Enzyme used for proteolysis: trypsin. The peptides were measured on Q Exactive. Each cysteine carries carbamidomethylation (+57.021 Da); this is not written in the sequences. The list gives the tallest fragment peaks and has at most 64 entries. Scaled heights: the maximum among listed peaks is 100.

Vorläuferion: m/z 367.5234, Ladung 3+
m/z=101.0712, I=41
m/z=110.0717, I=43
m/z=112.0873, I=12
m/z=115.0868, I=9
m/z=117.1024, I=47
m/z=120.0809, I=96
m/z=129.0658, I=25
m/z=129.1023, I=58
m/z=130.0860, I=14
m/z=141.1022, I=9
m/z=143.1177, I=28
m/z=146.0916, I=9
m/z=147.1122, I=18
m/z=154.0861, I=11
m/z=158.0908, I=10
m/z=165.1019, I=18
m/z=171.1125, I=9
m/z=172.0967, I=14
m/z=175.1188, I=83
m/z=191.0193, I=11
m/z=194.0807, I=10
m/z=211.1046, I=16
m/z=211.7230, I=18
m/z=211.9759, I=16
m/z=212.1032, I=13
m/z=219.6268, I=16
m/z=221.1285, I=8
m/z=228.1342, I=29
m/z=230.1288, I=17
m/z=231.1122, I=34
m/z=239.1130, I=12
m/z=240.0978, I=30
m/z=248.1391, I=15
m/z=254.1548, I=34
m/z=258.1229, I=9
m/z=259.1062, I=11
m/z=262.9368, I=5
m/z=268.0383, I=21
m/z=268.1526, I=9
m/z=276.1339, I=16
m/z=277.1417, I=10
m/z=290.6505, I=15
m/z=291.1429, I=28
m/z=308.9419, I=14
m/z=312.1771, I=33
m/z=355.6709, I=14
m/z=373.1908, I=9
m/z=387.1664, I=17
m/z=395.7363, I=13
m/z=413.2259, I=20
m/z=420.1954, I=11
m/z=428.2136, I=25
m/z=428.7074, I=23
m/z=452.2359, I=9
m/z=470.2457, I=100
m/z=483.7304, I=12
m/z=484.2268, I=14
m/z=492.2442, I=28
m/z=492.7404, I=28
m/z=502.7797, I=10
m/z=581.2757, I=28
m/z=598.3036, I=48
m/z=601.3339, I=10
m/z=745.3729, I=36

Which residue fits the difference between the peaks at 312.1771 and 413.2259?
The peaks are 101.0488 apart, matching threonine (T) with residue mass 101.0477.

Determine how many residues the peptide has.
A total of 9 residues.

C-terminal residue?
It is arginine (R).

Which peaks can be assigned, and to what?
[(101.0712, "Q immonium"), (110.0717, "H immonium"), (112.0873, "R-NH3 immonium"), (120.0809, "F immonium"), (158.0908, "y1-NH3"), (175.1188, "y1"), (211.1046, "b2-NH3"), (228.1342, "b2"), (239.1130, "int. TH"), (248.1391, "int. QF-CO"), (276.1339, "int. QF"), (290.6505, "y5-H2O++"), (291.1429, "y5-NH3++"), (312.1771, "y2"), (373.1908, "y6++"), (413.2259, "y3"), (428.2136, "y7-H2O++"), (428.7074, "y7-NH3++"), (452.2359, "y4-H2O"), (470.2457, "y4"), (492.2442, "y8-H2O++"), (492.7404, "y8-NH3++"), (581.2757, "y5-NH3"), (598.3036, "y5"), (745.3729, "y6")]

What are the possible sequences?
VQQFQGTHR, 99%

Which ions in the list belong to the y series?
y1, y2, y3, y4, y5 and y6.

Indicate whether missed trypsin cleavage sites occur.
The peptide contains none.

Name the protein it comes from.
IQ motif containing GTPase activating protein 3 (Iqgap3, F8VQ29), residues 492 to 500.